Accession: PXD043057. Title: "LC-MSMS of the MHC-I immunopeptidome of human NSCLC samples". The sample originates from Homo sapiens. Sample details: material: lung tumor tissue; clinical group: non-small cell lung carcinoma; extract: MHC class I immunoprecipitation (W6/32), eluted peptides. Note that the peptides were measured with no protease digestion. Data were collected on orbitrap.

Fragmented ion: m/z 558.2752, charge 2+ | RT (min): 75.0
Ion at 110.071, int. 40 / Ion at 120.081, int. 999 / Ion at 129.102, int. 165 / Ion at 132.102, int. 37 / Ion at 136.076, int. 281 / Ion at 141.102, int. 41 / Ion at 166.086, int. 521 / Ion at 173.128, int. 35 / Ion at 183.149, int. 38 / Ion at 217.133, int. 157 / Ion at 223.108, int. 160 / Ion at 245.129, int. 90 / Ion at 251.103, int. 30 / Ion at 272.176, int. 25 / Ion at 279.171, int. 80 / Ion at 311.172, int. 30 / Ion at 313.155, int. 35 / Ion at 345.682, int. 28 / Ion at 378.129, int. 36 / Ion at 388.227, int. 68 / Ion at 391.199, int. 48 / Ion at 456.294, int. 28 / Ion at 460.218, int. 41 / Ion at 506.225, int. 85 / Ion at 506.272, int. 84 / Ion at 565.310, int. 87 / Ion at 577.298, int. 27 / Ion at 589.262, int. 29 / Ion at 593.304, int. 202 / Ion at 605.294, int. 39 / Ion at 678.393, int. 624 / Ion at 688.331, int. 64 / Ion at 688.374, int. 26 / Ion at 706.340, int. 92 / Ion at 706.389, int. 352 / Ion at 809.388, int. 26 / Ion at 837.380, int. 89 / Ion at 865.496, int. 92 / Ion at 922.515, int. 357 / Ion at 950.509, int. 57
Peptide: KFDDVTMLF
Confidence: firm
Lower-ranked matches: none in contention
Mods: none
Elemental formula: C52H78N10O15S
Error: -0.9 ppm
Cleavages seen: 6 of 8
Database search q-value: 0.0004
Source protein: Guanylate cyclase soluble subunit alpha-2 (GUCY1A2, P33402)
Organism: Homo sapiens
Assignments: imm F = 120.081, y1 = 166.086, y2 = 279.171, internal FDD = 378.129, b3 = 391.199, b4 = 506.225, a5 = 577.298, b5 = 605.294, b6-18 = 688.331, b6 = 706.340, a7 = 809.388, b7 = 837.380